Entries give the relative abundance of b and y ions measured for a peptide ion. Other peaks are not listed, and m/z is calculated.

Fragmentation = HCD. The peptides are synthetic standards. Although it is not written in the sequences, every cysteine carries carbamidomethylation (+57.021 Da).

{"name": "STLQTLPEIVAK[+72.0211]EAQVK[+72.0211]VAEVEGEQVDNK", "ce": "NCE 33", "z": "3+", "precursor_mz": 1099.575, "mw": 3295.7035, "data": [[147.113, 551, "y1"], [261.156, 568, "y2"], [376.183, 407, "y3"], [531.277, 291, "b5"], [603.310, 368, "y5"], [644.361, 360, "b6"], [732.352, 246, "y6"], [789.374, 460, "y7"], [918.416, 560, "y8"], [1017.485, 514, "y9"], [1146.527, 501, "y10"], [1217.564, 999, "y11"], [1316.633, 575, "y12"], [1516.749, 574, "y13"]]}

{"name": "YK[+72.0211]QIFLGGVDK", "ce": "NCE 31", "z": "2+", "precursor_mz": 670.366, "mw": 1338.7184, "data": [[147.113, 360, "y1"], [262.140, 260, "y2"], [294.671, 5, "y6^2"], [361.208, 104, "y3"], [364.187, 999, "b2"], [368.205, 26, "y7^2"], [418.230, 217, "y4"], [433.245, 18, "b6^2"], [475.251, 661, "y5"], [488.777, 7, "y9^2"], [490.266, 44, "b8^2"], [492.245, 435, "b3"], [588.335, 364, "y6"], [588.835, 136, "y10^2"], [605.329, 107, "b4"], [735.404, 674, "y7"], [752.398, 5, "b5"], [848.488, 681, "y8"], [865.482, 6, "b6"], [976.546, 759, "y9"], [1078.593, 5, "b9"], [1176.662, 78, "y10"]]}

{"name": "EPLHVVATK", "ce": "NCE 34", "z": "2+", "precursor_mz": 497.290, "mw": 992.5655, "data": [[147.113, 999, "y1"], [227.103, 95, "b2"], [248.160, 815, "y2"], [319.198, 676, "y3"], [327.700, 719, "y6^2"], [384.242, 221, "y7^2"], [418.266, 706, "y4"], [432.769, 336, "y8^2"], [477.246, 104, "b4"], [517.334, 812, "y5"], [576.314, 93, "b5"], [654.393, 782, "y6"], [675.382, 40, "b6"], [746.420, 73, "b7"], [767.477, 346, "y7"], [847.467, 77, "b8"]]}

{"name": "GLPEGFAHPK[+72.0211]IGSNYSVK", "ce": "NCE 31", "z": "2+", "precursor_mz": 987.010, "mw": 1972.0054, "data": [[147.113, 358, "y1"], [171.113, 45, "b2"], [246.181, 162, "y2"], [268.166, 72, "b3"], [333.213, 288, "y3"], [397.208, 13, "b4"], [496.277, 145, "y4"], [534.290, 35, "y9^2"], [553.785, 40, "b10^2"], [582.817, 112, "y10^2"], [601.298, 95, "b6"], [610.320, 41, "y5"], [610.327, 41, "b11^2"], [651.346, 83, "y11^2"], [672.335, 55, "b7"], [682.354, 34, "b13^2"], [686.865, 48, "y12^2"], [697.352, 28, "y6"], [739.375, 62, "b14^2"], [754.373, 140, "y7"], [760.399, 64, "y13^2"], [788.910, 128, "y14^2"], [809.394, 429, "b8"], [820.907, 59, "b15^2"], [853.431, 22, "y15^2"], [864.423, 52, "b16^2"], [867.457, 173, "y8"], [901.957, 776, "y16^2"], [906.447, 65, "b9"], [1067.573, 162, "y9"], [1106.563, 53, "b10"], [1164.626, 999, "y10"], [1219.647, 43, "b11"], [1301.685, 285, "y11"], [1363.700, 13, "b13"], [1372.722, 190, "y12"], [1477.743, 57, "b14"], [1519.790, 20, "y13"], [1576.812, 89, "y14"], [1640.807, 8, "b15"], [1727.839, 38, "b16"], [1802.907, 25, "y16"], [1826.907, 16, "b17"]]}

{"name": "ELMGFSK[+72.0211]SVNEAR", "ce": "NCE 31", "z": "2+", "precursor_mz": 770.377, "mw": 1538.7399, "data": [[175.119, 408, "y1"], [243.134, 662, "b2"], [431.196, 59, "b4"], [489.242, 85, "y4"], [555.283, 91, "y9^2"], [588.310, 99, "y5"], [675.342, 656, "y6"], [683.321, 56, "b12^2"], [875.458, 339, "y7"], [962.490, 999, "y8"], [1109.559, 60, "y9"], [1166.580, 765, "y10"], [1297.620, 326, "y11"]]}

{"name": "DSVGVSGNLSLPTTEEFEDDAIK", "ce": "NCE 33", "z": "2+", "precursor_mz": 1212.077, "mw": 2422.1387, "data": [[147.113, 46, "y1"], [203.066, 139, "b2"], [260.197, 60, "y2"], [302.135, 102, "b3"], [331.234, 71, "y3"], [359.156, 400, "b4"], [446.261, 97, "y4"], [458.225, 105, "b5"], [561.288, 81, "y5"], [690.330, 122, "y6"], [829.405, 116, "b9"], [837.399, 117, "y7"], [966.441, 120, "y8"], [1095.484, 86, "y9"], [1196.532, 95, "y10"], [1297.579, 78, "y11"], [1394.632, 999, "y12"], [1507.716, 151, "y13"], [1594.748, 150, "y14"]]}

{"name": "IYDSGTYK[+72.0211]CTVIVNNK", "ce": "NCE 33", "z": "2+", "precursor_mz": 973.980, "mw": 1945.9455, "data": [[147.113, 147, "y1"], [261.156, 447, "y2"], [277.155, 238, "b2"], [375.199, 999, "y3"], [392.182, 197, "b3"], [474.267, 936, "y4"], [479.214, 81, "b4"], [587.351, 739, "y5"], [637.283, 51, "b6"], [686.420, 234, "y6"], [787.467, 221, "y7"], [1000.462, 57, "b8"], [1468.746, 74, "y12"]]}